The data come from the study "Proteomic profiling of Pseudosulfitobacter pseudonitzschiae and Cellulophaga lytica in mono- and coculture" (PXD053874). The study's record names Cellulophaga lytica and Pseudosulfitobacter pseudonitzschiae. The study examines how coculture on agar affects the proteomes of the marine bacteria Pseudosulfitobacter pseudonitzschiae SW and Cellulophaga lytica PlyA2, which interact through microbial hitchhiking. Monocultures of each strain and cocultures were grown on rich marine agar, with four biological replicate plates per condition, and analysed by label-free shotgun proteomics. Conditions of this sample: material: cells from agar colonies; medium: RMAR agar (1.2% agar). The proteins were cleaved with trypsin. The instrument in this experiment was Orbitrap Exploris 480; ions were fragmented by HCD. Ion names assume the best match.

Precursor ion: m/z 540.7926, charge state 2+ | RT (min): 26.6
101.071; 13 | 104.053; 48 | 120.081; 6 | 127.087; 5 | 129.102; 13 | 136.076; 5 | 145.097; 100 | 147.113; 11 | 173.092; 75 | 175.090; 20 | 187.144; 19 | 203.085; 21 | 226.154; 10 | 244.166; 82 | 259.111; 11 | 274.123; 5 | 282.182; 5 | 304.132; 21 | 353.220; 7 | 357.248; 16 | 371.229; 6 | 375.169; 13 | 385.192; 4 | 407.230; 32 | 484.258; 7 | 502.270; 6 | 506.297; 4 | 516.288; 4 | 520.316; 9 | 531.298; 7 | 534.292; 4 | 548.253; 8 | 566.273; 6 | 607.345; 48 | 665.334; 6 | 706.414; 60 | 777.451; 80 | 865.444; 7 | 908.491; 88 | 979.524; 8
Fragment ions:
145.097,a2
908.491,y8
244.166,y2
777.451,y7
173.092,b2
706.414,y6
104.053,immonium M
607.345,y5
407.230,y3
203.085,internal AM
304.132,b3
175.090,internal AM-28
129.102,y1-18
375.169,b4
147.113,y1
226.154,y2-18
520.316,y4
979.524,y9
371.229,internal AVSL
136.076,immonium Y
274.123,internal AMA
Top hit: TAMAVSLYPK - almost certain, 99%
Mass error: +2.0 ppm
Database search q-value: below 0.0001
Protein: Putative aminopeptidase (Celly_0601, F0RAP3)
Neutral mass: 1079.571 Da